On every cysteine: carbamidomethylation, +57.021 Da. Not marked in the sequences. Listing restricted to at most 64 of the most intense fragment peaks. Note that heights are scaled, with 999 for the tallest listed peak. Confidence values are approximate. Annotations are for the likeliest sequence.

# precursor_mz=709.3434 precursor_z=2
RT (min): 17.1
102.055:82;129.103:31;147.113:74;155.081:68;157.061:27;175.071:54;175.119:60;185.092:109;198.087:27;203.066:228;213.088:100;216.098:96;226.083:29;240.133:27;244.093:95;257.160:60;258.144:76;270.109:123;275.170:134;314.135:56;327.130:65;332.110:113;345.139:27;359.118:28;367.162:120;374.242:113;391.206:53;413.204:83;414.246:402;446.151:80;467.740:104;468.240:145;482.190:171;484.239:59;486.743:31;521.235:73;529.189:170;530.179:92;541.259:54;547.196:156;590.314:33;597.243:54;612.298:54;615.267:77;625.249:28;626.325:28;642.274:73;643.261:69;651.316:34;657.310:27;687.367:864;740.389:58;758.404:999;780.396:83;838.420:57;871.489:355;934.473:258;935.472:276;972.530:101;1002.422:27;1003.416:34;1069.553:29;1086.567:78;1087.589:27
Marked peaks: Imm-E 102.055, y1-H2O 129.103, y1 147.113, a2 175.071, internal PS 185.092, internal NT-H2O 198.087, b2 203.066, internal NT 216.098, internal EN-H2O 226.083, internal EN 244.093, y2-H2O 257.160, y2-NH3 258.144, y2 275.170, internal PSE 314.135, internal ENT-H2O 327.130, b3 332.110, internal ENT 345.139, internal DEN 359.118, y3 374.242, internal PSEV 413.204, b4 446.151, b5-H2O 529.189, b5-NH3 530.179, internal PSEVQ 541.259, b5 547.196, y5 590.314, b6-H2O 642.274, b6-NH3 643.261, y12-NH3^2+ 657.310, y6 687.367, y7-H2O 740.389, y7 758.404, y8 871.489, y9 972.530, y10-NH3 1069.553, y10 1086.567
Top hit: SDENTIAPSEVQK (0.99)
Modified residues: none
Theoretical neutral mass: 1416.6733 Da
Mass error: -0.7 ppm
Cleavages seen: 10 of 12
Protein: Liprin-beta-1 (PPFIBP1, Q86W92)
Species: Homo sapiens
Order not shown by the fragments: S1-D2, S9-E10

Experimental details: Taxonomy: Homo sapiens. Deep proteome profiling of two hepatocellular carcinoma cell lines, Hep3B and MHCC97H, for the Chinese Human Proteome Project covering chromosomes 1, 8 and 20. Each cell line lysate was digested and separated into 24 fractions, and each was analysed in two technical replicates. Conditions of this sample: run type: fraction series; strain: MHCC97H; material: cells; health: hepatocellular carcinoma; method: Q Exactive, data-dependent LC-MS/MS; fraction: fraction 14. These are HCD spectra.